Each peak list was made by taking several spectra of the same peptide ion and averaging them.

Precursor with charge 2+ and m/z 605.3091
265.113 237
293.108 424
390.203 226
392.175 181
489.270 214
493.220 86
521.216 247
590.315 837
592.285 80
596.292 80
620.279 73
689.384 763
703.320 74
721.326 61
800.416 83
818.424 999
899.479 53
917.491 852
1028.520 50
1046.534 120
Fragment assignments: 390.203 [y4], 489.270 [y5 +V], 590.315 [y6 +T], 689.384 [y7 +V], 818.424 [y8 +E], 917.491 [y9 +V], 1046.534 [y10 +E], 293.108 [b2 +YE], 392.175 [b3 +V], 521.216 [b4 +E], 620.279 [b5 +V], 721.326 [b6 +T], 800.416 [y8-H2O], 899.479 [y9-H2O], 1028.520 [y10-H2O], 703.320 [b6-H2O], 265.113 [a2], 493.220 [a4], 592.285 [a5], 596.292 [parent-H2O(2+)]
First choice: YEVEVTVGSAR - 99%
Calculated mass: 1208.6037 Da; Matched intensity: 100%

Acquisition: The sample was taken from Zea mays. Ions fragmented via CID.